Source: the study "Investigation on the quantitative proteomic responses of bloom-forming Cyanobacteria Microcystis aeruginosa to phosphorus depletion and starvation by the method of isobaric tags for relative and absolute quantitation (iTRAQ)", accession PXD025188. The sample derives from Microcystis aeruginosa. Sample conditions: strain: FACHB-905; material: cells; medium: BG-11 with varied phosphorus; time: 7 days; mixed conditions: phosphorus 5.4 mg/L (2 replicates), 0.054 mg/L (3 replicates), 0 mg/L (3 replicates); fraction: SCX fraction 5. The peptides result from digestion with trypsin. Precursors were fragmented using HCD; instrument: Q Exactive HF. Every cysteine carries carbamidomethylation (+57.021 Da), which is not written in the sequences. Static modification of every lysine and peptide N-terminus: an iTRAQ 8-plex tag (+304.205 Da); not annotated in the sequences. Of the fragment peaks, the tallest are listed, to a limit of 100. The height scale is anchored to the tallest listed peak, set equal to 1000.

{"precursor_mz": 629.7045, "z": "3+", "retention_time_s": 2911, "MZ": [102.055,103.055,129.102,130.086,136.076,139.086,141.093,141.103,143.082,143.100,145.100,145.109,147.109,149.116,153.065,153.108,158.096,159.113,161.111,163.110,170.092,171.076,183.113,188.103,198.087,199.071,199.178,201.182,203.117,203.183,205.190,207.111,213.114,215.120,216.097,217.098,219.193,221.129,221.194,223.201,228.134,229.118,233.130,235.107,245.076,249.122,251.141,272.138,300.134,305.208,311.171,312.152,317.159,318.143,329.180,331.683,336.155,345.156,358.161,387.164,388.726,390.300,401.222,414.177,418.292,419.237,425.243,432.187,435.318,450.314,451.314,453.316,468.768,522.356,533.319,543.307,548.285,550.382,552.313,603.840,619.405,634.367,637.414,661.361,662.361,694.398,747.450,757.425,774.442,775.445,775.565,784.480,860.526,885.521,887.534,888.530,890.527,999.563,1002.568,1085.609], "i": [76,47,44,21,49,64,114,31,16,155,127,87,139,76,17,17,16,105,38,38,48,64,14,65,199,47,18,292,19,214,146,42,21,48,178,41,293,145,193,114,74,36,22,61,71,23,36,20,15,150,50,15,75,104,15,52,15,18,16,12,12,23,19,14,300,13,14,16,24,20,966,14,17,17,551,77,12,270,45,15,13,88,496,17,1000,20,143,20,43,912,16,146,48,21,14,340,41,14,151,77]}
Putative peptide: LDELLNTFSVK (prob. 99%)
Mods: only the fixed ones; Error: -3.1 ppm; Bond coverage: 10 of 10; Protein's organism: Microcystis aeruginosa
Ions assigned: y1 +K (451.314) | y2 +V (550.382) | y3 +S (637.414) | y4 +F (784.480) | y5 +T (885.521) | y6 +N (999.563) | b1 +L (418.292) | b2 +D (533.319) | b3 +E (662.361) | b4 +L (775.445) | b5 +L (888.530) | b6 +N (1002.568) | y3-H2O (619.405) | b7-H2O (1085.609) | a1 (390.300) | a3 (634.367) | a4 (747.450) | int. NT-CO (188.103) | int. NT-H2O (198.087) | int. FS-CO (207.111) | int. NT (216.097) | int. TF-CO (221.129) | int. LN (228.134) | int. FS (235.107) | int. DE (245.076) | int. TF (249.122) | int. LNT-H2O (311.171) | int. TFS-H2O (318.143) | int. LNT (329.180) | int. TFS (336.155) | int. DEL (358.161) | Imm-E (102.055) | tag ion (305.208)